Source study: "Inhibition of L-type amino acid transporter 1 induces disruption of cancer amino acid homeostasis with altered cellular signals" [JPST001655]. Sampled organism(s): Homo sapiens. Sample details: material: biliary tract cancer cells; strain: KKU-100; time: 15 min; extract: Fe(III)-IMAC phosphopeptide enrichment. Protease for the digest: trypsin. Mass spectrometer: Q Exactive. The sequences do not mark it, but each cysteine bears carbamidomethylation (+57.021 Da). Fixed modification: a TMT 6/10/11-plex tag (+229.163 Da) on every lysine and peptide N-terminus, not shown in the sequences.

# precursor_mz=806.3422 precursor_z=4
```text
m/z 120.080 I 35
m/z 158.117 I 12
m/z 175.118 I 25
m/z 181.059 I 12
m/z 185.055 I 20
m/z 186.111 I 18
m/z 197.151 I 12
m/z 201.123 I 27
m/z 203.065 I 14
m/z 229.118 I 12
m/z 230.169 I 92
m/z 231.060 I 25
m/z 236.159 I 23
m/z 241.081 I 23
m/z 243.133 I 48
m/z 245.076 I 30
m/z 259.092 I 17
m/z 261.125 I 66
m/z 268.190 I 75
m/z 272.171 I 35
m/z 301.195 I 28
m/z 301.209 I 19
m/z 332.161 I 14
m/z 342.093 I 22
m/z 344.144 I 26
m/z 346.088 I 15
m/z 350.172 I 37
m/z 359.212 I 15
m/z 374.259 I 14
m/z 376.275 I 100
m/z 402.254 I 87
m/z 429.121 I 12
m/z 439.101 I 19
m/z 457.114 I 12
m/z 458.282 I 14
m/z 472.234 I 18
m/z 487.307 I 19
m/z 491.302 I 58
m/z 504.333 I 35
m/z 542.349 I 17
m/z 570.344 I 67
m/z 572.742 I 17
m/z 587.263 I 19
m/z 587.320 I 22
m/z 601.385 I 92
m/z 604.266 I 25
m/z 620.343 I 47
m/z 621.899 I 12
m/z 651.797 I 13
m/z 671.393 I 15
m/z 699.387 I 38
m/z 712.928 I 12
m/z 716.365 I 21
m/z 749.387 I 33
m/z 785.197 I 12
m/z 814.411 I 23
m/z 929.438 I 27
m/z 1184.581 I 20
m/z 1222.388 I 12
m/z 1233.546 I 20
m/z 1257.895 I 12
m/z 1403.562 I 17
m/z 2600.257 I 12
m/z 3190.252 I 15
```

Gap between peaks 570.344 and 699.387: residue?
The spacing comes out at 129.043. That corresponds to glutamate (E), residue mass 129.043.

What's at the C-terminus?
Lysine, K.

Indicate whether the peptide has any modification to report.
Modified: yes (phosphorylation on S17).

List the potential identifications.
#1 ATPAEDDEDDDIDLFGS[+79.9663]DNEEEDK | almost certain, 99%

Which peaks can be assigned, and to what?
mz,ion
376.275,y1
491.302,y2
620.343,y3
749.387,y4
301.209,b1
402.254,b2
570.344,b4
699.387,b5
814.411,b6
929.438,b7
1403.562,b11
1233.546,y9-H3PO4
374.259,a2
542.349,a4
671.393,a5
344.144,int(DDI)
346.088,int(DDD)
120.080,Imm-F
230.169,intact tag